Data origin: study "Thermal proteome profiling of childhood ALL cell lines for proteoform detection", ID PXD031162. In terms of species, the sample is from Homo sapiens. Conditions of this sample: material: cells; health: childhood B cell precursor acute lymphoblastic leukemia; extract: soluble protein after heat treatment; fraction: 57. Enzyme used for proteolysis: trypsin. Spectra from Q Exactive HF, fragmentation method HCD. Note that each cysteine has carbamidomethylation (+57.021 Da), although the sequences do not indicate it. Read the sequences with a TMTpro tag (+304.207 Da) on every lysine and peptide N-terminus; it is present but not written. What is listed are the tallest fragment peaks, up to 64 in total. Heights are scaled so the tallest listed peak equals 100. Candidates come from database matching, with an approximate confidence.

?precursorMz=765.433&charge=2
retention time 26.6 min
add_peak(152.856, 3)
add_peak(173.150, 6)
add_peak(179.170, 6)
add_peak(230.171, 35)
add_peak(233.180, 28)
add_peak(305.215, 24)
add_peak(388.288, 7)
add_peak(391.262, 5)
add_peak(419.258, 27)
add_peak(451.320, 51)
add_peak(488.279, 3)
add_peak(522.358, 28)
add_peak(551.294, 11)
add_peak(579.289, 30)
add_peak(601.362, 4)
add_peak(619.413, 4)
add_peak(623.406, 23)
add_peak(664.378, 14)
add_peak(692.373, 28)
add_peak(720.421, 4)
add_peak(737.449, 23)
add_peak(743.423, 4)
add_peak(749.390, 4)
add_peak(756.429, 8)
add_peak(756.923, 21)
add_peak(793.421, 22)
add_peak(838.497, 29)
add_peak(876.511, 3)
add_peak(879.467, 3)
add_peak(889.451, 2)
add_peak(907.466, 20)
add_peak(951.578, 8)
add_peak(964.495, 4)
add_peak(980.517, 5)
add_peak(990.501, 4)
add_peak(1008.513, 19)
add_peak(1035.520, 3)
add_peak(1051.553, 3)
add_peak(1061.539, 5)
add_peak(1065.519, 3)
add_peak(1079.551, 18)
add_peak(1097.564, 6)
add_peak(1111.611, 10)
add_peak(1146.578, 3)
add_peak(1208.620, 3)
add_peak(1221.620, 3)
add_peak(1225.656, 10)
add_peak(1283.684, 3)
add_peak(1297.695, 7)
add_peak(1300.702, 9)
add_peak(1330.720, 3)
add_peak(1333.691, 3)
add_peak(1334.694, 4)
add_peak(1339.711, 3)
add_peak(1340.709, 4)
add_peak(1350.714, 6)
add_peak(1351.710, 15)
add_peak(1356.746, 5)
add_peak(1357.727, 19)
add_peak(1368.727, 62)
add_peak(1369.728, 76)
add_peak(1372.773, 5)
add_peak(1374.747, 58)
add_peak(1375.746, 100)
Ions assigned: 451.320 (y1 +K), 522.358 (y2 +A), 623.406 (y3 +T), 737.449 (y4 +N), 838.497 (y5 +T), 951.578 (y6 +L), 1111.611 (y7 +C), 419.258 (b1 +N), 579.289 (b2 +C), 692.373 (b3 +L), 793.421 (b4 +T), 907.466 (b5 +N), 1008.513 (b6 +T), 1079.551 (b7 +A), 720.421 (y4-NH3), 889.451 (b5-H2O), 990.501 (b6-H2O), 1061.539 (b7-H2O), 391.262 (a1), 551.294 (a2), 664.378 (a3), 879.467 (a5), 980.517 (a6), 1051.553 (a7), 756.429 (p-H2O(2+)), 756.923 (p-NH3(2+)), 305.215 (tag ion)
Best candidate: NCLTNTAK
Certainty: 0.99
Other possibilities: nothing close
Modified residues: only the fixed ones | Chemical formula: C52[13C]14H114N14[15N]4O20S | Monoisotopic mass: 1528.8529 Da | Explained intensity: 46% | Bonds covered: 7 of 7 | Species: Homo sapiens | Residues the ladder does not order: none